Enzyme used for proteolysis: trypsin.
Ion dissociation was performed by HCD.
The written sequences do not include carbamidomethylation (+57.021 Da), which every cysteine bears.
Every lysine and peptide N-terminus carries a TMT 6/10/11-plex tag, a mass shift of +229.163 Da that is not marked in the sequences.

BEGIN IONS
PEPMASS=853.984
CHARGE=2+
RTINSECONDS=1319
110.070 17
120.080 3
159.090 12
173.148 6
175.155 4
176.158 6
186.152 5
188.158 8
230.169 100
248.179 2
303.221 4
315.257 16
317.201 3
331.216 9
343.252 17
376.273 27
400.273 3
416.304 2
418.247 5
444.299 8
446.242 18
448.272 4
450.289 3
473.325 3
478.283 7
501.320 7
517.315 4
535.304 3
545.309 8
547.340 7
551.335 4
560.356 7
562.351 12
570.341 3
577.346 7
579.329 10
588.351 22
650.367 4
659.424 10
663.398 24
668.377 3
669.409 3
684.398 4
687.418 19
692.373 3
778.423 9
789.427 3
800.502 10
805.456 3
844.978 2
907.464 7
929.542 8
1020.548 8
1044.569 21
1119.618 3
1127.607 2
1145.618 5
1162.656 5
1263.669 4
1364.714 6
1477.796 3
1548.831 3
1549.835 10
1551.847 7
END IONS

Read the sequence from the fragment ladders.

Neutral precursor mass: 1705.953 Da, from m/z 853.984 at charge 2+.

With water plus a proton (19.018) as the starting point, the y ladder from the C-terminus reads:
y1 376.273: +357.255 = K(+229.16)
y2 562.351: +186.078 = W
y3 663.398: +101.047 = T
y4 778.423: +115.025 = D
y5 907.464: +129.041 = E
y6 1020.548: +113.084 = L/I
y7 1119.618: +99.070 = V
y9 1263.669: +144.051 = a gap that fits G + S (order open)
y10 1364.714: +101.045 = T
Step from the last y ion to MH+: 342.25 = L/I with the terminal +229.16

b series, read from the N-terminus, beginning at a proton (1.007):
b1 343.252: +342.245 = L/I with the terminal +229.16
b2 444.299: +101.047 = T
b3 501.320: +57.021 = G
b4 588.351: +87.031 = S
b5 687.418: +99.067 = V
b6 800.502: +113.084 = L/I
b7 929.542: +129.040 = E
b8 1044.569: +115.027 = D
b9 1145.618: +101.049 = T
What remains between the final b ion and the whole peptide (MH+, less water)? 543.33 = a gap that fits K(+229.16) + W (order open)

With a calculated mass of 1705.966 Da, LTGSVLEDTWK is the matched peptide. Note that the steps do not separate L from I.

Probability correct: 99%
Marked peaks: y1+ 376.273, y2+ 562.351, y3+ 663.398, y4+ 778.423, y5+ 907.464, y6+ 1020.548, y7+ 1119.618, y9+ 1263.669, y10+ 1364.714, b1+ 343.252, b2+ 444.299, b3+ 501.320, b4+ 588.351, b5+ 687.418, b6+ 800.502, b7+ 929.542, b8+ 1044.569, b9+ 1145.618, b4-H2O+ 570.341, b5-H2O+ 669.409, b9-H2O+ 1127.607, a1+ 315.257, a2+ 416.304, a3+ 473.325, a4+ 560.356, a5+ 659.424, parent-H2O++ 844.978, imm. W 159.090, whole tag 230.169